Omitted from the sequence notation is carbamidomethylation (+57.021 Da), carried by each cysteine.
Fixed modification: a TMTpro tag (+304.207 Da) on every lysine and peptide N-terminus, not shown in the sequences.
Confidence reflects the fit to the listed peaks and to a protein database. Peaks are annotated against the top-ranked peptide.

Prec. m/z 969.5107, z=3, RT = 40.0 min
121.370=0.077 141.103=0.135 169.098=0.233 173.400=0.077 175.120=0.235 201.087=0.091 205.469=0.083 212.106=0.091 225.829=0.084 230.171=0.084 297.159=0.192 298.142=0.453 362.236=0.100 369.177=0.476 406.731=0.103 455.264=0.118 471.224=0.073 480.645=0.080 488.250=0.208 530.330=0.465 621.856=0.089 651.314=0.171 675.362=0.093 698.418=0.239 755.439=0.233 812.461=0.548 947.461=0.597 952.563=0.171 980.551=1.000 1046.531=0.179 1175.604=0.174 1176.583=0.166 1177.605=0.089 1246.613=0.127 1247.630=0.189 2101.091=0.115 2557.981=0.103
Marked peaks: 175.12 (y1 +R); 488.25 (y4 +PSE); 651.31 (y5 +Y); 947.46 (y8 +PAQ); 1046.53 (y9 +V); 1246.61 (y11 +AE); 362.24 (b1 +G); 530.33 (b3 +PA); 698.42 (b5 +PA); 755.44 (b6 +G); 812.46 (b7 +G); 980.55 (b9 +PA); 471.22 (y4-17); 952.56 (a9); 141.10 (internal-PA-28); 169.10 (internal-PA); 201.09 (internal-AE); 297.16 (internal-PAQ); 298.14 (internal-PAE); 369.18 (internal-APAE)
First choice: GPAPAGGPAPAEALAQAEVPAQYPSER
Match confidence: 90%
Modified residues: only the fixed ones; Calculated monoisotopic mass: 2905.4895 Da; Matched intensity: 77%; From protein: Nischarin (Nisch, Q80TM9); Protein positions: 1173-1199; Taxon: Mus musculus; Precursor neutral mass: 2905.510 Da; Stretches of unproven order: P2-A3, P4-A5, P8-A9, P10-Q16, A17-E18, P20-Q22, P24-E26

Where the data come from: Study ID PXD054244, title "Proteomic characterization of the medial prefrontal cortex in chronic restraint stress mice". This sample is of Mus musculus origin. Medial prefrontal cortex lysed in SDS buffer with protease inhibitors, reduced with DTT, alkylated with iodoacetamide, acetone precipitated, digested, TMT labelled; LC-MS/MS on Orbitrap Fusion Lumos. Recorded for this sample: material: medial prefrontal cortex. For digestion, trypsin was used. Instrument used: Orbitrap Fusion Lumos.